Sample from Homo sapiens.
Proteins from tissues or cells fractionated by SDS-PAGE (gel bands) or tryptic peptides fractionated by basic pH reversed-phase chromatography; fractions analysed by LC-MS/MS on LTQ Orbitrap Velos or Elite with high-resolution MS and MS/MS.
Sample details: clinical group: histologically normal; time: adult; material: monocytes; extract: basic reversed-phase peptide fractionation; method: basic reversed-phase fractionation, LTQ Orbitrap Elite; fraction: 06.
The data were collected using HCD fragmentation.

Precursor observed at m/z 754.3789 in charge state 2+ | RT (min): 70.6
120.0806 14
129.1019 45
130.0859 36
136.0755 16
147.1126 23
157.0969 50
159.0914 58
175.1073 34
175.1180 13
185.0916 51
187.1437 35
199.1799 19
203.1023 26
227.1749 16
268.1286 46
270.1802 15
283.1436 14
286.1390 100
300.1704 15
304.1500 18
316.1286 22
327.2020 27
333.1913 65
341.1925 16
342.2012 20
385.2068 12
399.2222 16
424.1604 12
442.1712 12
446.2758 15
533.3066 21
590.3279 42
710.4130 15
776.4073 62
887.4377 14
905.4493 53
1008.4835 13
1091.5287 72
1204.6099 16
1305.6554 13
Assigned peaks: 147.1126 y1 +K, 333.1913 y2 +W, 446.2758 y3 +I, 533.3066 y4 +S, 590.3279 y5 +G, 776.4073 y6 +W, 905.4493 y7 +E, 1091.5287 y8 +W, 1204.6099 y9 +L, 1305.6554 y10 +T, 203.1023 b2 +TT, 304.1500 b3 +T, 129.1019 y1-H2O, 130.0859 y1-NH3, 887.4377 y7-H2O, 185.0916 b2-H2O, 286.1390 b3-H2O, 399.2222 b4-H2O, 175.1073 a2, 300.1704 int. LW, 316.1286 int. WE, 159.0914 imm. W
Possible identities:
1. TTTLWEWGSIWK 0.90
Mods: none | Precursor mass error: -4.9 ppm | Explained intensity: 69% | Cleavages seen: 10 of 11 | Source protein: Dedicator of cytokinesis protein 2 (DOCK2, Q92608) | Stretches of unproven order: none